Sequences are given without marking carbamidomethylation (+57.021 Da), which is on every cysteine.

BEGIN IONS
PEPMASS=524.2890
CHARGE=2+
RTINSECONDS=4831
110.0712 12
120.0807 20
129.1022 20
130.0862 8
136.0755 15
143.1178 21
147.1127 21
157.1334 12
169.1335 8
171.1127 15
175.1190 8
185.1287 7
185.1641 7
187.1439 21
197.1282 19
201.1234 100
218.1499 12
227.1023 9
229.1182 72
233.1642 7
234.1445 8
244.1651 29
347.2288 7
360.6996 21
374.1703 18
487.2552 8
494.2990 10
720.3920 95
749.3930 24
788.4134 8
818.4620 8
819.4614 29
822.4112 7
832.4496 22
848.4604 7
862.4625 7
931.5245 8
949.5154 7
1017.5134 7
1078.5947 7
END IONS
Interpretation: DIVPEFISK, probability 99%
Mods: none; Precursor mass error: -1.3 ppm; Intensity explained: 63%; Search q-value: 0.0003; Precursor neutral mass: 1046.563 Da; Order not shown by the fragments: D1-I2, P4-E5
Peak labels:
201.1234	a2
720.3920	y6
229.1182	b2
819.4614	y7
360.6996	y6 2+
147.1127	y1
120.0807	imm F
129.1022	y1-H2O
197.1282	internal VP
374.1703	internal PEF
494.2990	y4
227.1023	internal PE
234.1445	y2
169.1335	internal VP-CO
130.0862	y1-NH3
487.2552	internal PEFI
347.2288	y3

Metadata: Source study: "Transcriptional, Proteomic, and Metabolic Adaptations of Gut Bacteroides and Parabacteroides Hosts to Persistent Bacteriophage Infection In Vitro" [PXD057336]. Protease: trypsin. Spectra were acquired by HCD fragmentation; the instrument was Orbitrap Exploris 480.